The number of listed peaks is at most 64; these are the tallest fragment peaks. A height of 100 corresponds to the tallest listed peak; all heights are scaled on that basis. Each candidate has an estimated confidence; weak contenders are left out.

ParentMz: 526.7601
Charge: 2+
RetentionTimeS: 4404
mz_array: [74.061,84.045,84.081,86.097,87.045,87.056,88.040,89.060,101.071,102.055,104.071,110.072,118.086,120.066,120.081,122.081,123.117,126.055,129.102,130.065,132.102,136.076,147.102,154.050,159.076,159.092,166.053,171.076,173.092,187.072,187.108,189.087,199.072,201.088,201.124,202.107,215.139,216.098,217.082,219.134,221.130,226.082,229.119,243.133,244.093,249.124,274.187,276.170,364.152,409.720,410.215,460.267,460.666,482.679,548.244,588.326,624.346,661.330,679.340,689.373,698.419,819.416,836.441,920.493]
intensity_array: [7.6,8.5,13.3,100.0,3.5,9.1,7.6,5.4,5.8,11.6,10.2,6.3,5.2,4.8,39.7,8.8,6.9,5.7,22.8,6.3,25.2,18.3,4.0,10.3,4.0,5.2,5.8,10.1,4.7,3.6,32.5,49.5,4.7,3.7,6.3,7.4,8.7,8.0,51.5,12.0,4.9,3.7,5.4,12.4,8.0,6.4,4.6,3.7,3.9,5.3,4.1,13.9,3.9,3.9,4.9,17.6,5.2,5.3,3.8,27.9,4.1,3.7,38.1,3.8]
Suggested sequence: SEFTQWRV
ID confidence: secure
Next best: nothing close
Molecular formula: C48H69N13O14
Mass error: -2.9 ppm
Explained intensity: 40%
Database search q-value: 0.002
Protein's organism: Homo sapiens
Observed mass: 1051.506 Da
Stretches of unproven order: S1-E2
Peak identities: b2+ = 217.082; a2+ = 189.087; immonium F = 120.081; y6+ = 836.441; y5+ = 689.373; y4+ = 588.326; y3+ = 460.267; immonium E = 102.055; immonium E-H2O = 84.045; immonium T = 74.061; immonium Q = 101.071; y6-H2O++ = 409.720; immonium W = 159.092; y1+ = 118.086; b2-H2O+ = 199.072; y2+ = 274.187; y6-NH3++ = 410.215; b3+ = 364.152; y6-NH3+ = 819.416

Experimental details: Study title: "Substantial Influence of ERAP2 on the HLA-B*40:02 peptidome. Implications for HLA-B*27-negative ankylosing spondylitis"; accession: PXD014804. Source species: Homo sapiens. The experiment did not involve protease digestion of the sample. Recorded with HCD fragmentation (instrument: Q Exactive).